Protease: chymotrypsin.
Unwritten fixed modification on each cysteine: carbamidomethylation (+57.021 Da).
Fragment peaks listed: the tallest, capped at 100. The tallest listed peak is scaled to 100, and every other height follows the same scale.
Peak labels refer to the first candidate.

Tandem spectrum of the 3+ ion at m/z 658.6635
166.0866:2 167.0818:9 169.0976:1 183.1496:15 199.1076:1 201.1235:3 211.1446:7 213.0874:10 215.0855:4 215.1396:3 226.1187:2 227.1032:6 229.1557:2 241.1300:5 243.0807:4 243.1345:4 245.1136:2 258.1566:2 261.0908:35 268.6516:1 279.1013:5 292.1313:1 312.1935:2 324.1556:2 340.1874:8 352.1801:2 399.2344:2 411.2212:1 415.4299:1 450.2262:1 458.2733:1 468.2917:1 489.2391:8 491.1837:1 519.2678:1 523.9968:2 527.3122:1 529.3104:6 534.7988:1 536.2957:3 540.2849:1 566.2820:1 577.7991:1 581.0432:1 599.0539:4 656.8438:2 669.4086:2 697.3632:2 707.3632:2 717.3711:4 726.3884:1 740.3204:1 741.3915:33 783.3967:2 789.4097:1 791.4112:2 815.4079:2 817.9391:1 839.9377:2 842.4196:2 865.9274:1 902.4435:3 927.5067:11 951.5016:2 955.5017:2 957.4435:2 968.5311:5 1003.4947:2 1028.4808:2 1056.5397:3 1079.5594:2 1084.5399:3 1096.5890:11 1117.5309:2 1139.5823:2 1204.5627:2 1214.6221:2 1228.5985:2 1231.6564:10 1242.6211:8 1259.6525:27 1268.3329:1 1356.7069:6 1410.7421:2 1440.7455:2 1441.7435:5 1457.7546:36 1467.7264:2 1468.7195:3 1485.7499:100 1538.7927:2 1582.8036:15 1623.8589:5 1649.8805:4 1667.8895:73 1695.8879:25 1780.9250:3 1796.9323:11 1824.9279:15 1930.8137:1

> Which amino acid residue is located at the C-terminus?
Methionine [M].

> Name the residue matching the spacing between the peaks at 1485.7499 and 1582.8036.
For a gap of 97.0537, the match is proline (P), with residue mass 97.0528.

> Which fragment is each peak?
m/z 1485.7499: b13+
m/z 1667.8895: a15+
m/z 1457.7546: a13+
m/z 261.0908: y2-H2O+
m/z 741.3915: b7+
m/z 1259.6525: b11+
m/z 1695.8879: b15+
m/z 183.1496: int PI-CO
m/z 1582.8036: b14+
m/z 1824.9279: b16+
m/z 1096.5890: b10+
m/z 1796.9323: a16+
m/z 213.0874: int PD
m/z 1231.6564: a11+
m/z 1242.6211: b11-NH3+
m/z 489.2391: y4+
m/z 340.1874: int EPI
m/z 211.1446: int PI
m/z 1356.7069: b12+
m/z 529.3104: b5+
m/z 227.1032: int PE
m/z 241.1300: b2-NH3+
m/z 279.1013: y2+
m/z 968.5311: b9+
m/z 243.1345: int IE
m/z 1468.7195: b13-NH3+
m/z 215.1396: int IE-CO
m/z 201.1235: int TV
m/z 1079.5594: b10-NH3+
m/z 258.1566: b2+
m/z 951.5016: b9-NH3+
m/z 783.3967: b14-NH3++
m/z 324.1556: int PEP
m/z 1467.7264: b13-H2O+
m/z 839.9377: b15-NH3++
m/z 519.2678: int ARQY
m/z 540.2849: b10-NH3++
m/z 292.1313: int QY
m/z 199.1076: int PE-CO
m/z 566.2820: int PEPIE
m/z 458.2733: b4+
m/z 169.0976: int AP

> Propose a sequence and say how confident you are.
TRTVAPDARQYPEPIEM (confidence 0.99)

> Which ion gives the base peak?
Assignment for m/z 1485.7499: b13+, i.e. the first 13 residues (TRTVAPDARQYPE), charge 1+.

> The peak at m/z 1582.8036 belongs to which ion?
The peak at m/z 1582.8036 is assigned to b14+, which represents the first 14 residues (TRTVAPDARQYPEP), charge 1+.

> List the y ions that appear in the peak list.
y2 and y4.